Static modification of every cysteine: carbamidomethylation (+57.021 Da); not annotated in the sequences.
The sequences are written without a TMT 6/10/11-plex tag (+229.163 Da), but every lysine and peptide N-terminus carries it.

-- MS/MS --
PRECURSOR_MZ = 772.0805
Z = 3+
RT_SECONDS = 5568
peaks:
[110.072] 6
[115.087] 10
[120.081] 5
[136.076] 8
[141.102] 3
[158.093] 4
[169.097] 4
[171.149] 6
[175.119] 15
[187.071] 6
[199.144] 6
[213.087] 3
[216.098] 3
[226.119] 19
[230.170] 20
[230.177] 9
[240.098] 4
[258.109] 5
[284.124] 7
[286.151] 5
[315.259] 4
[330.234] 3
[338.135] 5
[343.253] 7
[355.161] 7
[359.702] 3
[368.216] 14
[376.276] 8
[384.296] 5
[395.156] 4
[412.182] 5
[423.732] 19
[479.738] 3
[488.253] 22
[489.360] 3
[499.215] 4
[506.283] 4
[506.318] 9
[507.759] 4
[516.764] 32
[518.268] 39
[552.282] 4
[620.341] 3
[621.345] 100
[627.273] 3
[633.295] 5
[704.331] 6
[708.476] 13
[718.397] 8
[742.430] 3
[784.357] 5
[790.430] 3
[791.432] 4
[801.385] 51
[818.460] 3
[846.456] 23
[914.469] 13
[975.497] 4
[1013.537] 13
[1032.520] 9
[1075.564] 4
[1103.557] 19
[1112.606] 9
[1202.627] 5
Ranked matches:
1. IYDPQEGAVVVLPADSQQR (99%)
Mods: only the fixed ones | Explained intensity: 72% | Backbone bonds with an ion: 16 of 18 | Protein match: Testis-expressed protein 10 (TEX10, Q9NXF1) | Residues: 599-617 | Organism: Homo sapiens | Order not shown by the fragments: S16-Q18
Annotated peaks:
immonium Y	136.08
int PA-CO	141.10
y1-NH3	158.09
int PA	169.10
int VV-CO	171.15
y1	175.12
int EG	187.07
int VV	199.14
int DP	213.09
int SQ	216.10
int PQ	226.12
cleaved tag	230.17
int QE-H2O	240.10
int QE	258.11
int PAD	284.12
y2-NH3	286.15
a1	315.26
b1	343.25
int PQE	355.16
int PQEG	412.18
int PADSQ	499.22
b2	506.32
y4	518.27
b3	621.35
int PADSQQ	627.27
y5	633.30
y6	704.33
b4	718.40
y7-NH3	784.36
y7	801.39
a5	818.46
b5	846.46
y8	914.47
b6	975.50
y9	1013.54
b7	1032.52
a8	1075.56
b8	1103.56
y10	1112.61
b9	1202.63

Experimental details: Sample: Homo sapiens. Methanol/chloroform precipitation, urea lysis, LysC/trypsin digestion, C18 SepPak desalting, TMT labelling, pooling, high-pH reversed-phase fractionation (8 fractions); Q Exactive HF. Experimental condition: run type: fraction series; material: cells; fraction: 3. Proteins were subjected to digestion with trypsin. Spectra were recorded on Q Exactive HF using HCD fragmentation.